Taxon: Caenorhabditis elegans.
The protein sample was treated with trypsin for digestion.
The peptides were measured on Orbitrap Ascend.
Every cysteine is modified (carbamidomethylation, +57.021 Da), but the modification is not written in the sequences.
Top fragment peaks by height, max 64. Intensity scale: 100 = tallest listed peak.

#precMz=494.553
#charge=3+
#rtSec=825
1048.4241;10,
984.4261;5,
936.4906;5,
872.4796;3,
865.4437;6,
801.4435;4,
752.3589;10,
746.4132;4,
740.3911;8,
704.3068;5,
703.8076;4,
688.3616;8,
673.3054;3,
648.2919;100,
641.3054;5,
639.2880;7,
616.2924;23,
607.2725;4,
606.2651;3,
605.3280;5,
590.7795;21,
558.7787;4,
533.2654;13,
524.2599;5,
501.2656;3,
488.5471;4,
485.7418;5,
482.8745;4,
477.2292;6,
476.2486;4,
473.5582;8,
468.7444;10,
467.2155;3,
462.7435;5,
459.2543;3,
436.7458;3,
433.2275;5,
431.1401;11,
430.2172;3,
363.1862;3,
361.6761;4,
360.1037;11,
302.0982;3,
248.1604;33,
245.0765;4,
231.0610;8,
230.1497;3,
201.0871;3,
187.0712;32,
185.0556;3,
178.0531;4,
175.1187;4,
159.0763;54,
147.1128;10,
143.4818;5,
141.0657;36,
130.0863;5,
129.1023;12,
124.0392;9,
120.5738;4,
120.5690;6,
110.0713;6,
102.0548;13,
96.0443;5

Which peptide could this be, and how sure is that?
GEDDEAIM(ox)KNDTK (very high, 99%)

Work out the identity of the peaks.
648.2919 y11²⁺, 159.0763 a2, 248.1604 y2, 187.0712 b2, 616.2924 y11-CH4SO²⁺, 590.7795 y10²⁺, 102.0548 Imm-E, 533.2654 y9²⁺, 129.1023 y1-H2O, 360.1037 int(EDD), 431.1401 int(DDEA), 147.1128 y1, 752.3589 y6, 468.7444 y8²⁺, 688.3616 y6-CH4SO, 231.0610 int(DD), 639.2880 y11-H2O²⁺, 865.4437 y7, 477.2292 y4, 433.2275 y7²⁺, 704.3068 y12-NH3²⁺, 605.3280 y5, 130.0863 y1-NH3, 524.2599 y9-H2O²⁺, 703.8076 y12-H2O²⁺, 801.4435 y7-CH4SO, 488.5471 parent-H2O³⁺, 245.0765 int(ED), 558.7787 y10-CH4SO²⁺, 230.1497 y2-H2O, 201.0871 int(EA), 436.7458 y8-CH4SO²⁺, 302.0982 b3, 501.2656 y9-CH4SO²⁺, 872.4796 y8-CH4SO, 363.1862 y3